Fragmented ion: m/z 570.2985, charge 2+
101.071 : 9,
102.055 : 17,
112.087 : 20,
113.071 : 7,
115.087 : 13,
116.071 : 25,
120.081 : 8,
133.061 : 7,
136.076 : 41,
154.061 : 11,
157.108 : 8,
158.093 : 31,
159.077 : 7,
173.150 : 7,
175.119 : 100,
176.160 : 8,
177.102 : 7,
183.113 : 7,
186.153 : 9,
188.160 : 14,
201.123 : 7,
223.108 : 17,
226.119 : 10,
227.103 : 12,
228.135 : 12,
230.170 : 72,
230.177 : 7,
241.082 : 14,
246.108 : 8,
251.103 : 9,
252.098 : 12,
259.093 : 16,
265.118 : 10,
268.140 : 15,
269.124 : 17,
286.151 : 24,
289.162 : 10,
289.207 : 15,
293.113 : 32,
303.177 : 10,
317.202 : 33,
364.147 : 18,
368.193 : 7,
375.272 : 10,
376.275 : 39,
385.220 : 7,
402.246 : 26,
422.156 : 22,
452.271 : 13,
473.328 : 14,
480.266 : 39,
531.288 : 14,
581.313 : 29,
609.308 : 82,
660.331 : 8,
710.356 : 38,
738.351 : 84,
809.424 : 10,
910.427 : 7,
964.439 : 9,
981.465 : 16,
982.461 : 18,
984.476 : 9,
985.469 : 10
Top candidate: (+229.16)-SYEEVQR, probability 0.99
Formula: C46[13C]4H79N12[15N]O17 | Mass error: +0.3 ppm | Explained intensity: 66% | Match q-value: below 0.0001 | From protein: Gastrulation defective protein 1 homolog (CG5543, Q9W1J3) | Location: 461-467
Peaks accounted for: y1 at 175.119; y2 at 303.177; y3 at 402.246; y4 at 531.288; y5 at 660.331; b1 at 317.202; b2 at 480.266; b3 at 609.308; b4 at 738.351; y1-H2O at 157.108; y1-NH3 at 158.093; y2-NH3 at 286.151; y3-NH3 at 385.220; a1 at 289.207; a2 at 452.271; a3 at 581.313; a4 at 710.356; int VQ at 228.135; int EE-H2O at 241.082; int EE at 259.093; int YE-CO at 265.118; int YE at 293.113; int YEE at 422.156; Imm-Q at 101.071; Imm-E at 102.055; Imm-R-NH3 at 112.087; Imm-Y at 136.076; cleaved tag at 230.170

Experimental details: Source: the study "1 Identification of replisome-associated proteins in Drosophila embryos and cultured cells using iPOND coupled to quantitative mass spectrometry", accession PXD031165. Sample species: Drosophila melanogaster. EdU pulse (about 10 min) or thymidine chase (30 min), formaldehyde fixation, click biotinylation, streptavidin capture; trypsin digestion, TMT10plex labelling, MudPIT LC-MS/MS on Exploris 480 (embryos) or Q Exactive HF (S2 cells), Proteome Discoverer search results. Sample details: material: whole embryos; time: 3-5 h after egg laying (post-MZT); extract: iPOND streptavidin pull-down of EdU-labelled nascent chromatin; multiplexed conditions: EdU pulse and thymidine chase replicates. Proteins were digested with trypsin. Fragmentation | HCD.